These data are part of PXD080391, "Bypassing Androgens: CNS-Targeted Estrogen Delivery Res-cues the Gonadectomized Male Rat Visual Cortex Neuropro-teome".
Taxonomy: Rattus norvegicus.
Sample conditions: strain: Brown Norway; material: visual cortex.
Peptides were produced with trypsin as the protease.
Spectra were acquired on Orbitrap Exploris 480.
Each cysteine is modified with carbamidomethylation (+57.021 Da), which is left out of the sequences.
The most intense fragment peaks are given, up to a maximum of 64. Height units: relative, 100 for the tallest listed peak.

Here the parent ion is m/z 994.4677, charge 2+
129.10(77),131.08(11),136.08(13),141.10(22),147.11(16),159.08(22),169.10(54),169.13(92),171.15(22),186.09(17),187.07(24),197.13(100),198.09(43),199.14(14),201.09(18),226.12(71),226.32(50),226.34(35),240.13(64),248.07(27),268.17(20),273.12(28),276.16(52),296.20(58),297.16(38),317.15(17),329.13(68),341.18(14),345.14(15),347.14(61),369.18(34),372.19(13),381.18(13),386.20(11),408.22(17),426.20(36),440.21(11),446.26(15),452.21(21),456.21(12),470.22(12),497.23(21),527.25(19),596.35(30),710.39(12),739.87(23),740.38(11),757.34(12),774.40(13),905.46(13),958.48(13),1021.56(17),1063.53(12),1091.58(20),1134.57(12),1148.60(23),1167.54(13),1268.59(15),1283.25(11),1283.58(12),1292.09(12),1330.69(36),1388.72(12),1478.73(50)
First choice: CSVYPLTFDKNENMAAK
Chance of being right: 0.90
Alternatives: n/a
Chemical formula: C86H134N22O28S2
Error: +1.5 ppm
Intensity explained: 21%
Bond coverage: 7 of 16
Protein: Guanine nucleotide-binding protein subunit beta-5 (Gnb5, P62882)
Neutral mass: 1986.921 Da
Residues whose order the peaks leave open: C1-S2, P5-L6, F8-D9, K10-A16
Annotation:
| m/z | ion |
|---|---|
| 147.11 | y1 |
| 905.46 | y8 |
| 1167.54 | y10 |
| 1268.59 | y11 |
| 1478.73 | y13 |
| 739.87 | y13^2+ |
| 248.07 | b2 |
| 347.14 | b3 |
| 129.10 | y1-H2O |
| 329.13 | b3-H2O |
| 136.08 | imm Y |